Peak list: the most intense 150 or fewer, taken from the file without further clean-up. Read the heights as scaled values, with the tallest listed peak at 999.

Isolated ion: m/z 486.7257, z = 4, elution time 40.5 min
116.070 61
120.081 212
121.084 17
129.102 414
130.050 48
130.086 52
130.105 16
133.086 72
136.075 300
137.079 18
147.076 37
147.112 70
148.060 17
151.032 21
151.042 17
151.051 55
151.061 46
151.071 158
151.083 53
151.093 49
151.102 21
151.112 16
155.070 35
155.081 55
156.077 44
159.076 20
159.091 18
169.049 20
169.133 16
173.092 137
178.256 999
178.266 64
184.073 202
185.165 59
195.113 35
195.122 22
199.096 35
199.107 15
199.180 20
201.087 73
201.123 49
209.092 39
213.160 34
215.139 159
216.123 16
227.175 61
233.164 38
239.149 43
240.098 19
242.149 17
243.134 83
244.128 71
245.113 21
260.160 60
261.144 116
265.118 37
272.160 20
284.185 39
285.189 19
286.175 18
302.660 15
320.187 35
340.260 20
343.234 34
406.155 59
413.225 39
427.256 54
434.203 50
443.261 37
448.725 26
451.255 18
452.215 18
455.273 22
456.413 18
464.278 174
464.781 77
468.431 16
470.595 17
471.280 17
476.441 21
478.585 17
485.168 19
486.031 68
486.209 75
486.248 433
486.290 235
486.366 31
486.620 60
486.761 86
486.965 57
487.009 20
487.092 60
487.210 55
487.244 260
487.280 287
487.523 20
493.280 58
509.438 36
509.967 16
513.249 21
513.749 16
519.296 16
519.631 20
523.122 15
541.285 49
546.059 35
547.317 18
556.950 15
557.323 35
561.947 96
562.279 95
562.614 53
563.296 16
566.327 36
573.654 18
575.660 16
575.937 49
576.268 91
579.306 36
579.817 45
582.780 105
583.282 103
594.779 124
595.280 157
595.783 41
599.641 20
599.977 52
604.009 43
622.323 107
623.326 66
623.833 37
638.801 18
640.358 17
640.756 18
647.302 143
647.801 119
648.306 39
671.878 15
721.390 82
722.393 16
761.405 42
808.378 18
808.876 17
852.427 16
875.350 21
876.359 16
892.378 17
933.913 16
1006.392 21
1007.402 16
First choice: AEQAERYDEMVESMKK - 90%
PTMs: none; Elemental formula: C80H130N22O30S2; Calculated monoisotopic mass: 1942.8765 Da; Intensity explained: 16%; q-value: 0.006; Protein: 14-3-3 protein epsilon (YWHAE, P62258); Organism: Homo sapiens; Precursor neutral mass: 1942.874 Da; Residues whose order the peaks leave open: A1-E2, A4-E9, S13-K15
Fragment annotation: y1 (147.112) | y4 (493.280) | y5 (622.323) | y6 (721.390) | y7 (852.427) | y13(2+) (808.378) | b2 (201.087) | y1-H2O (129.102) | y1-NH3 (130.086) | y3-NH3(2+) (195.113) | y5-H2O(2+) (302.660) | a2 (173.092) | imm(Y) (136.075) | y1-H2O+i (130.105) | imm(Y)+i (137.079) | y5+i (623.326) | y6+i (722.393) | y13(2+)+i (808.876)

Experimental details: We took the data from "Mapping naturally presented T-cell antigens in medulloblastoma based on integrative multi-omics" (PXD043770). Taxonomy: Homo sapiens. Sample details: material: brain tumor tissue; clinical group: medulloblastoma; extract: HLA class II immunoprecipitation (Tü39 and L243). A protease was not used on the sample before the peptides were measured. MS instrument: Orbitrap Fusion Lumos | fragmentation: HCD.